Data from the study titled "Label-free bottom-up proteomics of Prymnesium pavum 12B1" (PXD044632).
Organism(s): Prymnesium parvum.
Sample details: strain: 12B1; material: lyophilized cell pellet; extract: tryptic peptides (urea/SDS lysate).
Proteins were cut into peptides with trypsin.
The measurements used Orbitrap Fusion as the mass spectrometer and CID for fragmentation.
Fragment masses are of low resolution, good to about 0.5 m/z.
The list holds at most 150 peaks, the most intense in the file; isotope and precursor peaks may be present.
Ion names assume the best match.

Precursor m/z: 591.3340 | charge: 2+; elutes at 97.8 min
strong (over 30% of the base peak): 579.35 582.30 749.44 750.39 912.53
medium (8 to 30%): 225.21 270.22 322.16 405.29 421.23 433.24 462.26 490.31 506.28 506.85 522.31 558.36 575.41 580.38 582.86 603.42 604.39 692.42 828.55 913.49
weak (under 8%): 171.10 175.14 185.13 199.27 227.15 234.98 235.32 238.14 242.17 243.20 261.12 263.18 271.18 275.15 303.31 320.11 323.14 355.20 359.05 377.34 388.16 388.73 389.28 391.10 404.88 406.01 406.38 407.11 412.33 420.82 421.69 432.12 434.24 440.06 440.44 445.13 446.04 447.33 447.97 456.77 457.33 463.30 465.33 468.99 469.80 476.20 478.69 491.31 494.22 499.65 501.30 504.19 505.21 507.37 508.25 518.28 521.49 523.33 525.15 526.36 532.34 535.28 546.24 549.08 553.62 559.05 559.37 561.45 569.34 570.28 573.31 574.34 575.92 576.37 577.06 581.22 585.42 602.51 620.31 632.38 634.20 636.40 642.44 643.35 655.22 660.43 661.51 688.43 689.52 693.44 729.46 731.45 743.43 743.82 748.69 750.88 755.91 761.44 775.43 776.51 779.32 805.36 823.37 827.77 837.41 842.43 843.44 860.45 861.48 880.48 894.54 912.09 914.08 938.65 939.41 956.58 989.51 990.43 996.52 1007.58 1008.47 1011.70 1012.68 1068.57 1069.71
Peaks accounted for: 579.35 -> y5 | 749.44 -> y7 | 912.53 -> y8 | 750.39 -> y7 isotope | 582.30 -> p-H2O++ | 603.42 -> b6 | 913.49 -> y8 isotope | 270.22 -> b3 | 405.29 -> a4 | 490.31 -> b5 | 580.38 -> y5 isotope | 575.41 -> a6 | 692.42 -> y6 | 433.24 -> b4 | 522.31 -> y4 | 322.16 -> y2 | 506.28 -> y9++ | 604.39 -> b6 isotope | 421.23 -> y3 | 462.26 -> a5 | 693.44 -> y6 isotope | 660.43 -> b7 | 1068.57 -> y10 | 642.44 -> b7-H2O | 860.45 -> b9 | 585.42 -> b6-H2O | 523.33 -> y4 isotope | 842.43 -> b9-H2O | 491.31 -> b5 isotope | 175.14 -> y1 | 731.45 -> y7-H2O | 743.43 -> b8-H2O | 761.44 -> b8 | 1007.58 -> b10 | 861.48 -> b9 isotope | 1069.71 -> y10 isotope | 632.38 -> a7 | 989.51 -> b10-H2O | 894.54 -> y8-H2O | 843.44 -> b9-H2O isotope | 661.51 -> b7 isotope | 643.35 -> b7-H2O isotope | 434.24 -> b4 isotope | 1008.47 -> b10 isotope
Ranked matches:
1. LGVYGLGTVFR (prob. 0.99)
Precursor mass error: -5.9 ppm
Matched intensity: 73%
Bonds covered: 10 of 10
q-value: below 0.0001
From protein: Uncharacterized protein (AB1Y20_010170, A0AB34K618)
Taxon: Prymnesium parvum
Measured neutral mass: 1180.653 Da